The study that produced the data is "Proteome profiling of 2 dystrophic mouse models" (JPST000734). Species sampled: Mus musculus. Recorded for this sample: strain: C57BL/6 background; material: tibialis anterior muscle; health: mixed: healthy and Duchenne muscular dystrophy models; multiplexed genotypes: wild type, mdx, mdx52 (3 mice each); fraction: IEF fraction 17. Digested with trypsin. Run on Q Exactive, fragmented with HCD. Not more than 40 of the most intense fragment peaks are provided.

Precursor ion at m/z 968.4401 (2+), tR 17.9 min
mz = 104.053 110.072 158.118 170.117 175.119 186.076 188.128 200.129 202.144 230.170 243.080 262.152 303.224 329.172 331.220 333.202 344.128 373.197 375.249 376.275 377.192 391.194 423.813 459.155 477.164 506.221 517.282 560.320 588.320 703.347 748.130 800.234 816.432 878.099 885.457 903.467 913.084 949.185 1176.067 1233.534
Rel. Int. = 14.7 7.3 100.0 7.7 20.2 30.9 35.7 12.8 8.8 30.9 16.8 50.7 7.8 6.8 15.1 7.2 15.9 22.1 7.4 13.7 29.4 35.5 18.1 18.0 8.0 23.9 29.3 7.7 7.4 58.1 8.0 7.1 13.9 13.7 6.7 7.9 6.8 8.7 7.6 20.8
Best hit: (+229.16)-TGEADLSHTSSDDESR, 99%
Theoretical neutral mass: 1934.8656 Da
Mass error: +0.0 ppm
Species: Mus musculus
Precursor neutral mass: 1934.866 Da
Residues whose order the peaks leave open: G2-E3, H8-D12
Fragment annotation: 110.072: imm(H), 175.119: y1, 230.170: cleaved tag, 262.152: y2, 303.224: a1, 331.220: b1, 391.194: y3, 506.221: y4, 517.282: b3, 588.320: b4, 703.347: b5, 816.432: b6, 885.457: b7-H2O, 903.467: b7, 1233.534: y11